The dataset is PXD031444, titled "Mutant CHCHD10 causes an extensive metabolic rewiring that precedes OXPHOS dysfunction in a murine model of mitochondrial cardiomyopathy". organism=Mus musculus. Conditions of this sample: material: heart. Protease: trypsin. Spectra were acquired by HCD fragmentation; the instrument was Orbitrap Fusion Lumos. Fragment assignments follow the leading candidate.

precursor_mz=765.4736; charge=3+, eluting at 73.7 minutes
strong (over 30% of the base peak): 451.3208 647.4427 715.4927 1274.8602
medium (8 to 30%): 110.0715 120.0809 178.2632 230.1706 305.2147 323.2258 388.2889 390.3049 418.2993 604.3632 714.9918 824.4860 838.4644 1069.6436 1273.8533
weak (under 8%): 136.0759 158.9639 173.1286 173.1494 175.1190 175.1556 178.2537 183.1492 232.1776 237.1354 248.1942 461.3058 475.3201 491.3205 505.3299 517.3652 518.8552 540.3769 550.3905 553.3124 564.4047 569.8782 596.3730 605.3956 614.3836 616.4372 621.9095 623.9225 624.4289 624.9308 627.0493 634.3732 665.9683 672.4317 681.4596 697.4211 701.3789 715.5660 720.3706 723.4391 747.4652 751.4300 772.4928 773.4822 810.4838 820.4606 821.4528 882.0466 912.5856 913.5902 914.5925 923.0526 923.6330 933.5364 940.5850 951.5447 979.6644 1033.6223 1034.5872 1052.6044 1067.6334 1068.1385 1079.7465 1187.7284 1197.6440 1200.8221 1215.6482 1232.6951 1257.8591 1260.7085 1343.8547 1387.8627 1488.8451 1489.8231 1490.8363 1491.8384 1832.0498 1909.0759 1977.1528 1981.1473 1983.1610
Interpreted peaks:
mz,ion
451.3208,y1
550.3905,y2
647.4427,y3
1079.7465,y4
540.3769,y4²⁺
621.9095,y5²⁺
1343.8547,y6
672.4317,y6²⁺
772.4928,y8²⁺
418.2993,b1
475.3201,b2
604.3632,b3
751.4300,b4
838.4644,b5
951.5447,b6
1052.6044,b7
824.4860,b9²⁺
820.4606,b5-H2O
933.5364,b6-H2O
1034.5872,b7-H2O
1197.6440,b8-H2O
390.3049,a1
723.4391,a4
697.4211,TYK[TMTpro] internal
120.0809,immonium F
136.0759,immonium Y
305.2147,tag ion
Sequence: [TMTpro]-LGEFSITYK[TMTpro]PVK[TMTpro]
Conf.: confident
Not ruled out: n/a
Share of listed intensity explained: 33%; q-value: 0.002; Protein: Small ribosomal subunit protein uS19 (Rps15, P62843); Location: 116-127; Peptide ends: one end was not made by the enzyme